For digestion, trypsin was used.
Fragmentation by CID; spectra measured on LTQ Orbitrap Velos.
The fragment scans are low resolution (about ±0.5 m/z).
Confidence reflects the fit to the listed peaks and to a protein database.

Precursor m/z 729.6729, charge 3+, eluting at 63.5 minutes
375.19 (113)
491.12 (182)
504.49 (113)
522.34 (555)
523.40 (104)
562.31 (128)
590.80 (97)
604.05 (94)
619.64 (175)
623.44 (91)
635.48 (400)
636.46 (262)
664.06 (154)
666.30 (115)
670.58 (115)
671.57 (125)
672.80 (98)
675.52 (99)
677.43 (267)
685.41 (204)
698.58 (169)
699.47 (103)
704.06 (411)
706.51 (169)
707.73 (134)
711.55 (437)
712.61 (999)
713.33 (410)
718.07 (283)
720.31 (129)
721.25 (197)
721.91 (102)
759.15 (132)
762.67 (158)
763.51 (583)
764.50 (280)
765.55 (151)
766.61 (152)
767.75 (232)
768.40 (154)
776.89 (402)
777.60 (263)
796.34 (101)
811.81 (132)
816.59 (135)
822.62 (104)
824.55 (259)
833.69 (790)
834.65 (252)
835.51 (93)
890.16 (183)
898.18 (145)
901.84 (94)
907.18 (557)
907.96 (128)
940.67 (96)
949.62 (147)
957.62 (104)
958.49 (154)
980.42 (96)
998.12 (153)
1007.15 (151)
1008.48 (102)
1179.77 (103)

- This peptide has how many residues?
  Peptide length = 21 residues.

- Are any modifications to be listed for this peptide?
  No, none to report.

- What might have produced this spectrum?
  DGLHSSPAGWDDDAGALFTVR (very high, 99%)

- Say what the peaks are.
  375.19: y3; 522.34: y4; 523.40: y4 M+1; 562.31: b11^2+; 635.48: y5; 677.43: b13^2+; 704.06: b14-18^2+; 706.51: y6; 763.51: y7; 764.50: y7 M+1; 776.89: b16^2+; 816.59: y8-18; 824.55: b17-18^2+; 833.69: b17^2+; 907.18: b18^2+; 949.62: y9; 957.62: b19^2+; 998.12: b20-18^2+; 1007.15: b20^2+; 1008.48: b10; 1179.77: y11

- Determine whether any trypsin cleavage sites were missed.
  It has none.